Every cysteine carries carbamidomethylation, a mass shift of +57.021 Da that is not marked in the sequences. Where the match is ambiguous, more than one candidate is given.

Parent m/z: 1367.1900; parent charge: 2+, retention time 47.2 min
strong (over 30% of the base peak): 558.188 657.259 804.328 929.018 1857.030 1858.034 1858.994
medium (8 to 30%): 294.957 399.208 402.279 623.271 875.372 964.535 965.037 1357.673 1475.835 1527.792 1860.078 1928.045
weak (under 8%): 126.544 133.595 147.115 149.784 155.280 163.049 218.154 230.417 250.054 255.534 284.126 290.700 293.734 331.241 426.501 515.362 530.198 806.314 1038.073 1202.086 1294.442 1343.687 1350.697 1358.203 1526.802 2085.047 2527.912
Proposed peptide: LGNNCVFAPADVTSEKDVQTALALAK at M+1
Confidence: likely
Fragment matches: 147.115 = y1 | 218.154 = y2 | 331.241 = y3 | 399.208 = b4 | 402.279 = y4 | 515.362 = y5 | 929.018 = y18(2+) | 964.535 = y19(2+) | 965.037 = y19(2+) isotope | 1038.073 = y20(2+) | 1358.203 = p-17(2+) | 1857.030 = y18 | 1858.034 = y18 isotope

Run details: The sample was taken from Homo sapiens. The peptides result from digestion with trypsin. Dissociation method: HCD.